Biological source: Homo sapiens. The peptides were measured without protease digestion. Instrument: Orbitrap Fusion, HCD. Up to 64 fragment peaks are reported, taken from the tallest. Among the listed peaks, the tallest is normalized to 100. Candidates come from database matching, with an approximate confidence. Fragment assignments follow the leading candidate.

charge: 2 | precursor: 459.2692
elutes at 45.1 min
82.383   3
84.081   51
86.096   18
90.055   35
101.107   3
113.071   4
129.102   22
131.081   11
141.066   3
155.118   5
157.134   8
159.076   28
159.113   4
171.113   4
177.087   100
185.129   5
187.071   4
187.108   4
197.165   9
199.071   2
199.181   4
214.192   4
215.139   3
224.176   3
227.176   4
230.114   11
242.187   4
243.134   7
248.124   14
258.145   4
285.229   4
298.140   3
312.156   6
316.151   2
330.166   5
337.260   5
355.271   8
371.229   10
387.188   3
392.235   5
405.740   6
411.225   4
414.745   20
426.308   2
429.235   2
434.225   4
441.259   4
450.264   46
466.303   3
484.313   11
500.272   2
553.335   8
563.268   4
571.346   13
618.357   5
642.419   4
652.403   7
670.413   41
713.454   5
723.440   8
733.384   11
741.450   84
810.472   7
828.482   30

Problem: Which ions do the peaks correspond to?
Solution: 90.055 -> y(1); 177.087 -> y(2); 248.124 -> y(3); 434.225 -> y(5); 563.268 -> y(6); 242.187 -> b(2); 355.271 -> b(3); 484.313 -> b(4); 571.346 -> b(5); 670.413 -> b(6); 741.450 -> b(7); 371.229 -> b(7)²⁺; 828.482 -> b(8); 414.745 -> b(8)²⁺; 159.076 -> y(2)-H2O; 230.114 -> y(3)-H2O; 224.176 -> b(2)-H2O; 337.260 -> b(3)-H2O; 466.303 -> b(4)-H2O; 553.335 -> b(5)-H2O; 652.403 -> b(6)-H2O; 723.440 -> b(7)-H2O; 810.472 -> b(8)-H2O; 405.740 -> b(8)-H2O²⁺; 101.107 -> a(1); 214.192 -> a(2); 642.419 -> a(6); 713.454 -> a(7); 450.264 -> precursor-H2O²⁺; 159.113 -> internal-SV-CO; 171.113 -> internal-VA; 187.108 -> internal-SV; 199.181 -> internal-LL-CO; 215.139 -> internal-LE-CO; 227.176 -> internal-LL; 243.134 -> internal-LE; 258.145 -> internal-SVA; 298.140 -> internal-ESV-H2O; 312.156 -> internal-LES-H2O; 316.151 -> internal-ESV; 330.166 -> internal-LES; 387.188 -> internal-ESVA; 429.235 -> internal-LESV; 84.081 -> imm(K-NH3); 86.096 -> imm(L/I)

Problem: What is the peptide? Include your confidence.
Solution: {"KLLESVASA": "99%"}